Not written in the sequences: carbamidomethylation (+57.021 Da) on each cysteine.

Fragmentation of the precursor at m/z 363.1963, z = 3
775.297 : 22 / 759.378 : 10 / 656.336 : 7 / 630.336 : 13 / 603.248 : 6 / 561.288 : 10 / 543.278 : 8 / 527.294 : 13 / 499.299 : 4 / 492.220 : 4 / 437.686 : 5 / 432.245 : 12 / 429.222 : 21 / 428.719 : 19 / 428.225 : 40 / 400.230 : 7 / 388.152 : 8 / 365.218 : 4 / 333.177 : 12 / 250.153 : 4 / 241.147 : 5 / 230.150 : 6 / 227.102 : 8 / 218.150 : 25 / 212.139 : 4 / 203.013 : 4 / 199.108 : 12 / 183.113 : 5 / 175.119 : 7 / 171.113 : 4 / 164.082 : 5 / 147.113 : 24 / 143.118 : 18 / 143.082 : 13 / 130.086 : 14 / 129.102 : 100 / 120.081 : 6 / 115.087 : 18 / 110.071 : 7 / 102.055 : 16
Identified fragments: y1 +K = 147.113 | y2 +A = 218.150 | y3 +D = 333.177 | y4 +V = 432.245 | y5 +E = 561.288 | b4 = 428.225 | b5 +V = 527.294 | b6 +E = 656.336 | y1-18 = 129.102 | y1-17 = 130.086 | y5-18 = 543.278 | a4 = 400.230 | a5 = 499.299 | imm E = 102.055
Possible identities:
  ARAEVEVDAK, probability 0.99
Calculated monoisotopic mass: 1086.5669 Da
Explained intensity: 55%
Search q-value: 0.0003
Precursor neutral mass: 1086.567 Da
Order not fixed by the main ion series: A1-E4

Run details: Digestion was done with trypsin. These are HCD spectra acquired on Orbitrap Exploris 480.